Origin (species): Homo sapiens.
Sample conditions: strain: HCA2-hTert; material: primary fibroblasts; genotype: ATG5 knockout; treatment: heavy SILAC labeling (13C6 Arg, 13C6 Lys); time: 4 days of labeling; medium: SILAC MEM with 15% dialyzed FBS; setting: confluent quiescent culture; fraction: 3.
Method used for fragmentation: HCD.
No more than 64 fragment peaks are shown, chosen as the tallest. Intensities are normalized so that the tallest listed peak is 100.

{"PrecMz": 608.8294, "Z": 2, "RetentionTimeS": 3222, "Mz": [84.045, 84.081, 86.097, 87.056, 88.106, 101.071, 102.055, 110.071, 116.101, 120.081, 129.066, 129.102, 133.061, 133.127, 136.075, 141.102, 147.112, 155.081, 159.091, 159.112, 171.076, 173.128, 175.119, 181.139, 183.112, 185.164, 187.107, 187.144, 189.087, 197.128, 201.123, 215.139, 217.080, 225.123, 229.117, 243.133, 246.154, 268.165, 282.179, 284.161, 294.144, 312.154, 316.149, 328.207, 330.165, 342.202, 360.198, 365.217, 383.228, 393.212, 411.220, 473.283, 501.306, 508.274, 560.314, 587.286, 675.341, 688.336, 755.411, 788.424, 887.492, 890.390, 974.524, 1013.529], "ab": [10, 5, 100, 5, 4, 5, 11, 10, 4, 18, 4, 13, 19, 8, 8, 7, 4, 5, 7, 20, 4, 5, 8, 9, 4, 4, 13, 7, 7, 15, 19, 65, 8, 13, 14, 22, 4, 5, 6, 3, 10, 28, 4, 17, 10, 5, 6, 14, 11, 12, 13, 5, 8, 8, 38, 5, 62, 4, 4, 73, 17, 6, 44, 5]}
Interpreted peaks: Imm-L/I (86.097) | y7 (788.424) | a2 (215.139) | y6 (675.341) | y9 (974.524) | y5 (560.314) | b3-H2O (312.154) | b2 (243.133) | SV-CO internal (159.112) | LS internal (201.123) | y8 (887.492) | LD internal (229.117) | b2-H2O (225.123) | b4-H2O (411.220) | SV internal (187.107) | a1 (102.055) | b3 (330.165) | Imm-E-H2O (84.045) | y1 (175.119) | y3 (360.198) | LS-CO internal (173.128) | y4 (473.283) | Imm-N (87.056) | LS-H2O internal (183.112) | LDS internal (316.149) | y2 (246.154)
Candidates, best first:
#1 ELSVLDSLNAR	firm, 99%
Elemental formula: C51H89N15O19
Calculated monoisotopic mass: 1215.6459 Da
Error: -1.4 ppm
Backbone bonds with an ion: 9 of 10
Protein's organism: Homo sapiens
Neutral mass: 1215.644 Da